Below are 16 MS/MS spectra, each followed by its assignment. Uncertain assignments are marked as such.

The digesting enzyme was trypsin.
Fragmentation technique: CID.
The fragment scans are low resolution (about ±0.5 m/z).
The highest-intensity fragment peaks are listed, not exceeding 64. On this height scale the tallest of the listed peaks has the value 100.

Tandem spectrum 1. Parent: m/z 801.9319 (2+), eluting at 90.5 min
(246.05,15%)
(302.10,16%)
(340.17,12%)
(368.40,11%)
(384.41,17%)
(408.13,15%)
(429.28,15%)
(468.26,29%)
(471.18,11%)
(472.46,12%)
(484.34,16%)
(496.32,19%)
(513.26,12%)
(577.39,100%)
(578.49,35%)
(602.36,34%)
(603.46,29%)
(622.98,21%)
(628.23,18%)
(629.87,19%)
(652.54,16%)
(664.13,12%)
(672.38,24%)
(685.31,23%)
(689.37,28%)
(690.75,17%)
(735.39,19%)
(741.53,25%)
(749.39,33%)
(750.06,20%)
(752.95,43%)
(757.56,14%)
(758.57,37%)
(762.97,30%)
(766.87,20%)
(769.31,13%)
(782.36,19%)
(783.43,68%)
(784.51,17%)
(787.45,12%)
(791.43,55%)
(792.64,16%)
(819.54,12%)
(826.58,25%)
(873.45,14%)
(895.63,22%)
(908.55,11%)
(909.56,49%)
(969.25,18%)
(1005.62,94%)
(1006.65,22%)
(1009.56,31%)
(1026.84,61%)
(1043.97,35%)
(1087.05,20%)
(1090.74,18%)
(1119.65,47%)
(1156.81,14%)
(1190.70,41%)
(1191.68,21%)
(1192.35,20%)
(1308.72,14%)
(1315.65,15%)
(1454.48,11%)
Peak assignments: 577.39 y5, 908.55 y8, 1005.62 y9, 1119.65 y10, 1190.70 y11, 652.54 y12^2, 484.34 b5, 672.38 y6-H2O, 1009.56 b10-NH3, 578.49 y5 13C, 1006.65 y9 13C, 1191.68 y11 13C
Possible sequences:
- Q[Deamidated]VAIANPM[Oxidation]ALPFVSK (95%)
Neutral mass: 1601.849 Da

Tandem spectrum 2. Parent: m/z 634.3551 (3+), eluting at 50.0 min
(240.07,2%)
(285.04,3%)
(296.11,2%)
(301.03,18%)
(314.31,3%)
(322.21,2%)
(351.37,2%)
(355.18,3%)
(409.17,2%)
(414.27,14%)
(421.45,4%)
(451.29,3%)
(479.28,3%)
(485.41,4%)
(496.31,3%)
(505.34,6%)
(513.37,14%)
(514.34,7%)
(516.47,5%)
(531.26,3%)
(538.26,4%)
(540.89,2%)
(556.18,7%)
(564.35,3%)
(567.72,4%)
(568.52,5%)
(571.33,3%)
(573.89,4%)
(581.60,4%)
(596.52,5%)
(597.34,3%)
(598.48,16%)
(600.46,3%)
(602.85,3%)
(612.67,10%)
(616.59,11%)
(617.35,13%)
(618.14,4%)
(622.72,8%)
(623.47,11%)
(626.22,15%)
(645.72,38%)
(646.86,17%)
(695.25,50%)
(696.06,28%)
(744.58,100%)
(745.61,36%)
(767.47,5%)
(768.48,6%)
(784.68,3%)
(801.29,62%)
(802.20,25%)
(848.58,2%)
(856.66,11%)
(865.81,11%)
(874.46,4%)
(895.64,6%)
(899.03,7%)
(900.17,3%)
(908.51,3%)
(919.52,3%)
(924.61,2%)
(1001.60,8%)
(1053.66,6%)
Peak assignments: 571.33 y6, 767.47 y8, 895.64 y9, 645.72 y13^2, 695.25 y14^2, 744.58 y15^2, 801.29 y16^2, 301.03 b3, 414.27 b4, 513.37 b5, 616.59 b12^2, 496.31 b5-NH3
Possible sequences:
- N[Deamidated]GQLVVPAPEKPVPQGAAK (85%)
- NGQ[Deamidated]LVVPAPEKPVPQGAAK (10%)
Too few site-determining ions to place the modification firmly.
Neutral mass: 1900.043 Da

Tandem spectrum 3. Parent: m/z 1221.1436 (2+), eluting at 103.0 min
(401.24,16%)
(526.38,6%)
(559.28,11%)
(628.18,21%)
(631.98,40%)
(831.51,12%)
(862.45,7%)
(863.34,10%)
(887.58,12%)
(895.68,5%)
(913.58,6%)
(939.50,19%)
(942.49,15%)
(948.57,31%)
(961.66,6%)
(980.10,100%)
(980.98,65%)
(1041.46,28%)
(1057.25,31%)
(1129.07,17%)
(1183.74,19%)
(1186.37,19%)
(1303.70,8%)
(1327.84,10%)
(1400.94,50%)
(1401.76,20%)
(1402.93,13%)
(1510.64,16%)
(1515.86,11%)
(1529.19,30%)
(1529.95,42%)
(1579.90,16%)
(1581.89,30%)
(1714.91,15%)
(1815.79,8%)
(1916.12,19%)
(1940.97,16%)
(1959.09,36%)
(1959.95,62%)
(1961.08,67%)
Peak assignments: 862.45 y7, 961.66 y8, 1303.70 y11, 1400.94 y12, 1714.91 y15, 1959.09 y17, 980.10 y17^2, 1129.07 y20^2, 913.58 b9, 1041.46 b10, 1579.90 b15, 401.24 y3-NH3, 1940.97 y17-H2O, 895.68 b9-H2O, 1401.76 y12 13C
Possible sequences:
- AIQGLPM[Oxidation]SVQPTQLVTETLNER (90%)
Neutral mass: 2440.273 Da

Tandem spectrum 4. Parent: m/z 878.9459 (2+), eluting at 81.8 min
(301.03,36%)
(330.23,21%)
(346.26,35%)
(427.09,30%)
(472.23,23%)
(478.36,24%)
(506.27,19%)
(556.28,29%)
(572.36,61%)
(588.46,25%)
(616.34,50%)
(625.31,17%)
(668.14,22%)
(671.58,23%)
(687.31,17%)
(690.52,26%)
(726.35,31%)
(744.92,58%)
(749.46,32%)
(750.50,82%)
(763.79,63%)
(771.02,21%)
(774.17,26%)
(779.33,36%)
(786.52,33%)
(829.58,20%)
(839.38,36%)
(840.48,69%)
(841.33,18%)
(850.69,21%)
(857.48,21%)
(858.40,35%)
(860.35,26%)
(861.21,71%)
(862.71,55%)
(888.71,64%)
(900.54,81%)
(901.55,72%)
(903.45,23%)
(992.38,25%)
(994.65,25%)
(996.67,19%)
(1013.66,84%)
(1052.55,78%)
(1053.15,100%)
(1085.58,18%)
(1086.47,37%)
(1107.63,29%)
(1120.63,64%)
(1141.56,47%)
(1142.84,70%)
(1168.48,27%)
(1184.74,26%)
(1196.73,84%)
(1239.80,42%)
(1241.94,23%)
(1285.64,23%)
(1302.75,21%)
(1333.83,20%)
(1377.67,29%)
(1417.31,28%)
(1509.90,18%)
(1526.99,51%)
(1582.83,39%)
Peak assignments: 572.36 y5, 671.58 y6, 786.52 y7, 900.54 y8, 1013.66 y9, 1141.56 y10, 771.02 y14^2, 616.34 b6, 857.48 b8, 1086.47 b10, 1582.83 b15, 996.67 y9-NH3, 726.35 b7-H2O, 1168.48 b11-NH3
Possible sequences:
- TDGDQVQINN[Deamidated]VNILGR (95%)
Neutral mass: 1755.877 Da

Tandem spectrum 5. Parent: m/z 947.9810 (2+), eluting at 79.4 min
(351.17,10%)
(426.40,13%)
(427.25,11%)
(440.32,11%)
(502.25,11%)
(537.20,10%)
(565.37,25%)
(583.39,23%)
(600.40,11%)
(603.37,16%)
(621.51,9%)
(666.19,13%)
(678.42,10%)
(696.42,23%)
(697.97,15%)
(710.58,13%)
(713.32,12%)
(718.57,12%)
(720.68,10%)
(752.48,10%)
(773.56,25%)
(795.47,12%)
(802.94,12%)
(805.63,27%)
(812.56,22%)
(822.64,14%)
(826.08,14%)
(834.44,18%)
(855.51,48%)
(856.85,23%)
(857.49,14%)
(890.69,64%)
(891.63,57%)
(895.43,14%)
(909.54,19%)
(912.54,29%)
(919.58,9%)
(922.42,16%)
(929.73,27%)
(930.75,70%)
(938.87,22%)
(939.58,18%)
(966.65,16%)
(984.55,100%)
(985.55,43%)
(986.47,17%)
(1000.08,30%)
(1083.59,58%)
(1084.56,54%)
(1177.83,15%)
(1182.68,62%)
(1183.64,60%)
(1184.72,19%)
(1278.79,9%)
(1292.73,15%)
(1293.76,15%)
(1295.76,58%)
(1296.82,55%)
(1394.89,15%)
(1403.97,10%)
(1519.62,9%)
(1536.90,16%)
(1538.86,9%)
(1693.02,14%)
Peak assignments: 603.37 y5, 718.57 y6, 855.51 y7, 984.55 y8, 1083.59 y9, 1182.68 y10, 1295.76 y11, 1394.89 y12, 697.97 y12^2, 834.44 y15^2, 600.40 b6, 812.56 b8, 1177.83 b11, 1292.73 b12, 1536.90 b14, 583.39 b6-NH3, 696.42 b7-NH3, 795.47 b8-NH3, 938.87 p-H2O^2, 985.55 y8 13C, 1293.76 b12 13C, 1296.82 y11 13C
Possible sequences:
- NLGN[Deamidated]TVIVVEHDEDAIR (85%)
- N[Deamidated]LGNTVIVVEHDEDAIR (5%)
Too few site-determining ions to place the modification firmly.
Neutral mass: 1893.947 Da

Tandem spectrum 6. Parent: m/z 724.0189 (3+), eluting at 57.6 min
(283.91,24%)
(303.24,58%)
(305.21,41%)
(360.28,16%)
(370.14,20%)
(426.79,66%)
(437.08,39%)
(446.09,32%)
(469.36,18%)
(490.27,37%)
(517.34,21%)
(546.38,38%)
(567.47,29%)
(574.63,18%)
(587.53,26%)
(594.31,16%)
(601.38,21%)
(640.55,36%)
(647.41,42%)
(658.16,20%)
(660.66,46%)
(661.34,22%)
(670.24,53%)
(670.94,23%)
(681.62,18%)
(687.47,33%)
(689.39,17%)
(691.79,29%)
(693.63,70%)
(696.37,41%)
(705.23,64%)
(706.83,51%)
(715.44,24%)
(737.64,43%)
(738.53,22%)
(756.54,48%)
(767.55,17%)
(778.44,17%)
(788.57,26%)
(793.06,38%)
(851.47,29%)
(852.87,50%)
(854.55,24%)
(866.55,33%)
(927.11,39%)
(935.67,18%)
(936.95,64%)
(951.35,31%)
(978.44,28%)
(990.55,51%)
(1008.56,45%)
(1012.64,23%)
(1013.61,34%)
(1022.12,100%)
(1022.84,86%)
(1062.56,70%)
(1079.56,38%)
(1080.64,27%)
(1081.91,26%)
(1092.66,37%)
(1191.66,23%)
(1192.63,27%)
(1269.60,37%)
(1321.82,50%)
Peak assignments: 303.24 y2, 737.64 y6, 978.44 y8, 546.38 y9^2, 756.54 y13^2, 935.67 y16^2, 681.62 y18^3, 1008.56 b9, 1079.56 b10, 1192.63 b11, 1012.64 y18-H2O^2, 851.47 a8, 738.53 y6 13C, 1080.64 b10 13C
Possible sequences:
- KTAENDGYEAIQLGFDDKR (40%)
- FTTSHPIEFTDDIIDVYR with an M+1 precursor (25%)
Different peptides fit this precursor.
Neutral mass: 2169.035 Da

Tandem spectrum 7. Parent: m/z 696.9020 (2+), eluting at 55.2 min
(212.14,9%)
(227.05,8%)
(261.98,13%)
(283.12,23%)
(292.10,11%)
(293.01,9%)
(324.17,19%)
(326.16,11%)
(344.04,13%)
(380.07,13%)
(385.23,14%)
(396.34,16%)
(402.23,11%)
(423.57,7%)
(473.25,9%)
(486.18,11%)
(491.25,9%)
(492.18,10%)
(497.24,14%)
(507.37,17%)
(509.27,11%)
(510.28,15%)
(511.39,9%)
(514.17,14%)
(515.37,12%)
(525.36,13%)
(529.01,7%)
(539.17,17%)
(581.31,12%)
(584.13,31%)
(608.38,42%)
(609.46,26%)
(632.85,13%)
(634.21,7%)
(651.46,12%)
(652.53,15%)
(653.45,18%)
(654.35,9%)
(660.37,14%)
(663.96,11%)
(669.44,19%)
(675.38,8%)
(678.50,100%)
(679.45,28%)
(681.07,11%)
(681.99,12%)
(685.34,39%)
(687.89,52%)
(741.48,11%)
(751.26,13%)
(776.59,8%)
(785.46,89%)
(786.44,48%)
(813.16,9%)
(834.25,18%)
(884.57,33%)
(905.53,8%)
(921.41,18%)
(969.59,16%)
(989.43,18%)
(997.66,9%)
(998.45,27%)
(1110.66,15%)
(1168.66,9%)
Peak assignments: 785.46 y7, 884.57 y8, 997.66 y9, 1110.66 y10, 212.14 b2, 283.12 b3, 396.34 b4, 509.27 b5, 608.38 b6, 491.25 b5-H2O, 687.89 p-H2O^2, 786.44 y7 13C
Possible sequences:
- PNAILVPQQGVTR (99%)
Neutral mass: 1391.789 Da

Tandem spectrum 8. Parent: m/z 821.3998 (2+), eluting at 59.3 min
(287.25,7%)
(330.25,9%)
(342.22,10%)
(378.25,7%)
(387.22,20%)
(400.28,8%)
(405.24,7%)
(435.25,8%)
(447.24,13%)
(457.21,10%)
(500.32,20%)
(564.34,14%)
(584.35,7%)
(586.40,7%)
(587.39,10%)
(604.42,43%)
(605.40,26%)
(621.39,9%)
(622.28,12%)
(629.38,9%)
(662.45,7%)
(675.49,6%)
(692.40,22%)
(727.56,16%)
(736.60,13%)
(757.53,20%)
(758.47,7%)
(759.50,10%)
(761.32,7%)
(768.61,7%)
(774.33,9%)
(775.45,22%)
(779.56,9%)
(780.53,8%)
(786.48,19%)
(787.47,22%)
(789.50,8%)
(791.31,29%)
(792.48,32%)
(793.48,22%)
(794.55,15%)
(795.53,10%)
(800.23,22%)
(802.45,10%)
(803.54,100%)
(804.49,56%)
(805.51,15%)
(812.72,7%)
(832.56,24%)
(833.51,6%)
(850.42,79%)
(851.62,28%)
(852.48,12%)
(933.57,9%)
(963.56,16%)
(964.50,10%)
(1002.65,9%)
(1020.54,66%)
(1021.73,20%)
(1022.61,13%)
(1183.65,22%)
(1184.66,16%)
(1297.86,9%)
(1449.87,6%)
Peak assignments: 435.25 y3, 564.34 y4, 692.40 y5, 793.48 y6, 850.42 y7, 963.56 y8, 1020.54 y9, 1183.65 y10, 736.60 y13^2, 622.28 b6, 792.48 b8, 675.49 y5-NH3, 727.56 y13-H2O^2, 604.42 b6-H2O, 662.45 b7-NH3, 933.57 b10-NH3, 1449.87 b14-H2O, 775.45 b8-NH3 or y6-H2O, 794.55 y6 13C, 851.62 y7 13C, 964.50 y8 13C, 1021.73 y9 13C, 1184.66 y10 13C
Possible sequences:
- GLSSNYGLGTQQ[Deamidated]M[Oxidation]LR (95%)
- GLSSNYGLGTQ[Deamidated]QM[Oxidation]LR (5%)
Too few site-determining ions to place the modification firmly.
Neutral mass: 1640.785 Da

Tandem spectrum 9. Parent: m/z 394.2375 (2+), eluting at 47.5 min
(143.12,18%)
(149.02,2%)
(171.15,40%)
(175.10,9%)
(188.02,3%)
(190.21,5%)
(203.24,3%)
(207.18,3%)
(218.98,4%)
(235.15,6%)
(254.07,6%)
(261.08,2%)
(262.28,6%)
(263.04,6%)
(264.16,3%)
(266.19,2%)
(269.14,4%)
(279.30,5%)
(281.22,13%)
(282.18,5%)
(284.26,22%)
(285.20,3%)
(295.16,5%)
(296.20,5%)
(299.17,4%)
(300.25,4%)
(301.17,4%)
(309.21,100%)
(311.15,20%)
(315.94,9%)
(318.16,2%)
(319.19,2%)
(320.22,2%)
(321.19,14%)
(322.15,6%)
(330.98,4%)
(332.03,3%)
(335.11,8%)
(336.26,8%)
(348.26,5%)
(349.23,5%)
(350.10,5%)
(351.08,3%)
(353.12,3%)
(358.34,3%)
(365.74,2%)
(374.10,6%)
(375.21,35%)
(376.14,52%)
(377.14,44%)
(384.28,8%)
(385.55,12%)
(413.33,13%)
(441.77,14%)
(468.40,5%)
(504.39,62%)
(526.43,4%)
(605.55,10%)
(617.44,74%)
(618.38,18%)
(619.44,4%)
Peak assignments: 175.10 y1, 262.28 y2, 375.21 y3, 504.39 y4, 617.44 y5, 309.21 y5^2, 171.15 b2, 284.26 b3, 413.33 b4, 526.43 b5, 266.19 b3-H2O, 143.12 a2, 385.55 p-H2O^2, 618.38 y5 13C
Possible sequences:
- GILELSR (99%)
Neutral mass: 786.460 Da

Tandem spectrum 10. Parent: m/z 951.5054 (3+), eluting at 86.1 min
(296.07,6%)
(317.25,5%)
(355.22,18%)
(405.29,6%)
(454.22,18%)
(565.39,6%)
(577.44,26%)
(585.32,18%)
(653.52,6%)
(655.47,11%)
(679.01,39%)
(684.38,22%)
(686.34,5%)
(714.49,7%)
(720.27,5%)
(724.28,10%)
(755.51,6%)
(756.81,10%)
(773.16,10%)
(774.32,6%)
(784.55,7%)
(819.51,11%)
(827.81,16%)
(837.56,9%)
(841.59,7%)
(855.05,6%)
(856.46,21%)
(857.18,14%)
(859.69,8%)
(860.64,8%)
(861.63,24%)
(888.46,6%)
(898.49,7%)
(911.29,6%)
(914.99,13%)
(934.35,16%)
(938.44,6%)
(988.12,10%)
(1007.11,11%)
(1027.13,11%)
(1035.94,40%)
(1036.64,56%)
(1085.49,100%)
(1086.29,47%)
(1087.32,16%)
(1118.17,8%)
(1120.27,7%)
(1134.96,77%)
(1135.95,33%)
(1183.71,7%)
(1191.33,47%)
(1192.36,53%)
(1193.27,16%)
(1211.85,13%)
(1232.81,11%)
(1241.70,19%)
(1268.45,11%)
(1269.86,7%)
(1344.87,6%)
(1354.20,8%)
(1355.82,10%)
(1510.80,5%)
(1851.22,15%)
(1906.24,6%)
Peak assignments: no assignments
Possible sequences: unknown
Neutral mass: 2851.494 Da

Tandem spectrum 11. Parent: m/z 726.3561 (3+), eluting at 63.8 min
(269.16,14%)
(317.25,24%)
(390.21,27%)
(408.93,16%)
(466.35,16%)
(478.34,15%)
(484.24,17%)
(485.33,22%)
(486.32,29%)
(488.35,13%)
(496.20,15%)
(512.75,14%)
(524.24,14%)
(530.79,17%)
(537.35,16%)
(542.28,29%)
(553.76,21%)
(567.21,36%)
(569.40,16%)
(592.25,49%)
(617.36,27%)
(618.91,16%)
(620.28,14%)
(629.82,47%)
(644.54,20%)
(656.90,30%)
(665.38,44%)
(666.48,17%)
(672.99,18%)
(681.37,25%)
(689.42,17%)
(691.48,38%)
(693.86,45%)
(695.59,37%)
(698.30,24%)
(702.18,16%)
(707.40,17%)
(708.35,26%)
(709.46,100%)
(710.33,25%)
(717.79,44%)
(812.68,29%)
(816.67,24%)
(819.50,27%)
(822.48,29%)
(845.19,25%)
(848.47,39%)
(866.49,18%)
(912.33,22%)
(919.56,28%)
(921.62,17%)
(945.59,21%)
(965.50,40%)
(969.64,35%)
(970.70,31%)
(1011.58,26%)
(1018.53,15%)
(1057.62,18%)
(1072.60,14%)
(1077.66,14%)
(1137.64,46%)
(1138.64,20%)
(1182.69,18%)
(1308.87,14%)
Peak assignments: no assignments
Possible sequences: unidentified
Neutral mass: 2176.046 Da

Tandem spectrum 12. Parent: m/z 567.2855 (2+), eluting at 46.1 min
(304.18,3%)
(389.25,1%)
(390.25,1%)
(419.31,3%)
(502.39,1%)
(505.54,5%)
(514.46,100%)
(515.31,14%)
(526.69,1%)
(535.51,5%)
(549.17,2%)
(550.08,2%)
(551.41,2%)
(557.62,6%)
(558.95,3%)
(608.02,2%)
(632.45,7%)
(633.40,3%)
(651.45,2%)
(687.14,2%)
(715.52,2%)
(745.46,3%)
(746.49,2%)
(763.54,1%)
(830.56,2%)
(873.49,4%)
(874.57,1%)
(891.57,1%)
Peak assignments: 304.18 y2, 419.31 y3, 632.45 y5, 745.46 y6, 873.49 y7, 502.39 b4, 830.56 b7, 633.40 y5 13C, 746.49 y6 13C, 874.57 y7 13C
Possible sequences:
- M[Oxidation]LQLNVDER (85%)
Neutral mass: 1132.556 Da

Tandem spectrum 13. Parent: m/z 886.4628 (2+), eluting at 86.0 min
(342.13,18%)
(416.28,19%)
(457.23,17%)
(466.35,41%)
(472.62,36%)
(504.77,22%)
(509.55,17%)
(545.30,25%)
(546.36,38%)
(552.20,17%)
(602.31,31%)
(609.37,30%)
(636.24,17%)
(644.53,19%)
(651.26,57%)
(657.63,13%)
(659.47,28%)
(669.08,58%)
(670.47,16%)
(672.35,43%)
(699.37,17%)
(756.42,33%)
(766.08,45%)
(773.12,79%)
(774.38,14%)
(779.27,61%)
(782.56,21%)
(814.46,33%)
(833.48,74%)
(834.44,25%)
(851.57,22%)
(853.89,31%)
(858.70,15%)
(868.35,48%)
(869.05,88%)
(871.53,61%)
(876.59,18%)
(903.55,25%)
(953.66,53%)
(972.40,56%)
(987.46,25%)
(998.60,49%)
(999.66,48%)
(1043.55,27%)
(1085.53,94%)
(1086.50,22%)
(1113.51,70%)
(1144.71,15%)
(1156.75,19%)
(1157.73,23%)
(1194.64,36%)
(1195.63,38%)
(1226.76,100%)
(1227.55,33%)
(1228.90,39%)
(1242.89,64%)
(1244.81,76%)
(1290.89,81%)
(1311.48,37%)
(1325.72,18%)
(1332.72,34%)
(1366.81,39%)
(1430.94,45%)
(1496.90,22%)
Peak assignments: no assignments
Possible sequences: no confident match
Neutral mass: 1770.911 Da

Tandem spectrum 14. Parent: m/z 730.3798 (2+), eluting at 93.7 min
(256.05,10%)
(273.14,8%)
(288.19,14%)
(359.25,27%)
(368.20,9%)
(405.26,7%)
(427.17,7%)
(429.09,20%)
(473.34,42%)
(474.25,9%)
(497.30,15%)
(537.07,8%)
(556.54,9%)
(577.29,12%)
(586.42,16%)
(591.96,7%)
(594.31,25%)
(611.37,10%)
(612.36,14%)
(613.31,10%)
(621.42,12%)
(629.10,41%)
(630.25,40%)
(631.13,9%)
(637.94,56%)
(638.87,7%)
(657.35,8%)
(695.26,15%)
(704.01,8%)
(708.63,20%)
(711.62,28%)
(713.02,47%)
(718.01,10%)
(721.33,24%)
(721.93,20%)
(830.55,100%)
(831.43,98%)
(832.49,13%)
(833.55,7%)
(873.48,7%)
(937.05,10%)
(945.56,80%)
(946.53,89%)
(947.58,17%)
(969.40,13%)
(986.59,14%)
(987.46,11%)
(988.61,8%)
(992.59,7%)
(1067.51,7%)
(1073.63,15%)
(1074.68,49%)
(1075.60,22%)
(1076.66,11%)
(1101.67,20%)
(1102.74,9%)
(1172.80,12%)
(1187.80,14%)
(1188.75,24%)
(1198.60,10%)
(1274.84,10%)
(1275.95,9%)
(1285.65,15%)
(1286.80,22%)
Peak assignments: 288.19 y2, 359.25 y3, 473.34 y4, 586.42 y5, 830.55 y7, 945.56 y8, 1074.68 y9, 1187.80 y10, 594.31 y10^2, 1274.84 y11, 637.94 y11^2, 273.14 b3, 1101.67 b10, 1285.65 b12, 629.10 y11-H2O^2, 256.05 b3-NH3, 368.20 b4-H2O, 497.30 b5-H2O, 612.36 b6-H2O, 721.33 p-H2O^2, 474.25 y4 13C, 1075.60 y9 13C, 1102.74 b10 13C, 1275.95 y11 13C
Possible sequences:
- GQSLQ[Deamidated]DPFLNALR (95%)
Neutral mass: 1458.745 Da

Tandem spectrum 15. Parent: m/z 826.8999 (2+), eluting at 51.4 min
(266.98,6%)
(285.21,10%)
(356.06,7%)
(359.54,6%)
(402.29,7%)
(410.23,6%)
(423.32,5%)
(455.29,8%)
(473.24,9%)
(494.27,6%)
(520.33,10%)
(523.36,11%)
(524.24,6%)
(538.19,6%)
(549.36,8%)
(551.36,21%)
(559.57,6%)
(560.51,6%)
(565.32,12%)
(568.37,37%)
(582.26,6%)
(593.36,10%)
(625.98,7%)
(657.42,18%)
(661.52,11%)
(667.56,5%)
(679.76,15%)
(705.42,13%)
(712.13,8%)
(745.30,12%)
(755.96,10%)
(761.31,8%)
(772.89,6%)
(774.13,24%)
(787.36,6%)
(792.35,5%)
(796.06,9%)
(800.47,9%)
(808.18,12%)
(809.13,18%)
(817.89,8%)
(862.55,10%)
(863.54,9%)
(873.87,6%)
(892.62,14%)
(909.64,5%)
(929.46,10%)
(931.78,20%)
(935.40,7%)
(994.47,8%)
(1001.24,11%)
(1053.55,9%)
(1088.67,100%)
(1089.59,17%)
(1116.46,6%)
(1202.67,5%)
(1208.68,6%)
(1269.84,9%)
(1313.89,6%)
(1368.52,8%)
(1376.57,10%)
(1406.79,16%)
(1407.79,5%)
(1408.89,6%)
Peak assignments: 559.57 y6, 862.55 y9, 1088.67 y11, 1202.67 y12, 1406.79 y14, 565.32 b5, 892.62 b8, 1208.68 b12, 1376.57 b14-NH3, 423.32 a4, 817.89 p-H2O^2, 1089.59 y11 13C, 1407.79 y14 13C
Possible sequences:
- VM[Oxidation]FGNPETTTGGNALK (75%)
Neutral mass: 1651.785 Da

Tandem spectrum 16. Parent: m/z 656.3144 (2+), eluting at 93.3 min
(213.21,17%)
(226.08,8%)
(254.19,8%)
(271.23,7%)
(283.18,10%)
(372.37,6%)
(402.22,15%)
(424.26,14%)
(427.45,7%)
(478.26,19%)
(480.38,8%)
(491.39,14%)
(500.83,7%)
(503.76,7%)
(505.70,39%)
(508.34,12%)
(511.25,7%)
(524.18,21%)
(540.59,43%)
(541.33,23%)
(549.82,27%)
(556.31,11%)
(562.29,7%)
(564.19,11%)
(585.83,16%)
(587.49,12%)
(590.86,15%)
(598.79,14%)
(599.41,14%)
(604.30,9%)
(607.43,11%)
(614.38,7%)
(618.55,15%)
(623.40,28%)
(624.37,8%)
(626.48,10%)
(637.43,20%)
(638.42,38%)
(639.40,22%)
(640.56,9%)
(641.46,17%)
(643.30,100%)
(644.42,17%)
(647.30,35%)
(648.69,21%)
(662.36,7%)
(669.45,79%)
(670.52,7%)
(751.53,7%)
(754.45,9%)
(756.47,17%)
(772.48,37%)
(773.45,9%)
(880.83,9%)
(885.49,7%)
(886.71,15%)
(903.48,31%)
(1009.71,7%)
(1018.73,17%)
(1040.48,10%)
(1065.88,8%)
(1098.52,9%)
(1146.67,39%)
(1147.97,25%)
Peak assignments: 556.31 y4, 643.30 y5, 772.48 y6, 427.45 b4, 540.59 b5, 669.45 b6, 756.47 b7, 903.48 b8, 1018.73 b9, 1146.67 b10, 754.45 y6-H2O, 271.23 a3, 647.30 p-H2O^2, 644.42 y5 13C, 670.52 b6 13C, 773.45 y6 13C
Possible sequences:
- LQGQIESFDQF (99%)
Neutral mass: 1310.614 Da